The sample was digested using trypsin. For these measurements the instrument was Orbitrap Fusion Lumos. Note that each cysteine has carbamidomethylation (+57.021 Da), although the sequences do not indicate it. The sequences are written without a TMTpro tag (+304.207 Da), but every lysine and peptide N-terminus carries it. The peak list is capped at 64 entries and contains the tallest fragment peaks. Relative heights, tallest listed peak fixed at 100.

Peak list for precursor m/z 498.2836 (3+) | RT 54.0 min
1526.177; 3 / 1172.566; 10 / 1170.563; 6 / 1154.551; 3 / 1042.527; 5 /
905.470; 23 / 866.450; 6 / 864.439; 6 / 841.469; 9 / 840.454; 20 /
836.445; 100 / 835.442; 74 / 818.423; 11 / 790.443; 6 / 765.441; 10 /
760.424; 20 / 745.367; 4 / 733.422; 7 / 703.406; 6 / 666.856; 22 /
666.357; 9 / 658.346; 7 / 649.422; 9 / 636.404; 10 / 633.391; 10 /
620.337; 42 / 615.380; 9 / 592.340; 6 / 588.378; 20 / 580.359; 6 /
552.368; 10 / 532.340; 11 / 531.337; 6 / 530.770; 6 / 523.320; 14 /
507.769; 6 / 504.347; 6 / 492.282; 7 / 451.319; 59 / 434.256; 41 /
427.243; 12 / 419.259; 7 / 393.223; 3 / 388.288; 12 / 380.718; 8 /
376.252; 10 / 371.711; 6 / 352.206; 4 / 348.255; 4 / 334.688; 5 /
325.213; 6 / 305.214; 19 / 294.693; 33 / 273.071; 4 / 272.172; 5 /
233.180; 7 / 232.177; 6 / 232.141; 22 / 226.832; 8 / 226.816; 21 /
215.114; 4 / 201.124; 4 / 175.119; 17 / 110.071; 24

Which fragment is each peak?
imm. H (110.07), y_2^2+ (294.69), intact tag (305.21), y_3^2+ (352.21), y_4-H2O^2+ (371.71), y_4^2+ (380.72), b_1 (434.26), y_1 (451.32), precursor-H2O^3+ (492.28), y_2 (588.38), a_2 (592.34), b_2 (620.34), y_3 (703.41), b_3 (733.42), y_4 (760.42), b_4 (790.44), b_5 (905.47), b_6 (1042.53)

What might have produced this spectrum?
EWLGDHK - very high, 99%

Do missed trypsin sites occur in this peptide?
No missed sites.

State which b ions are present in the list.
b1, b2, b3, b4, b5 and b6.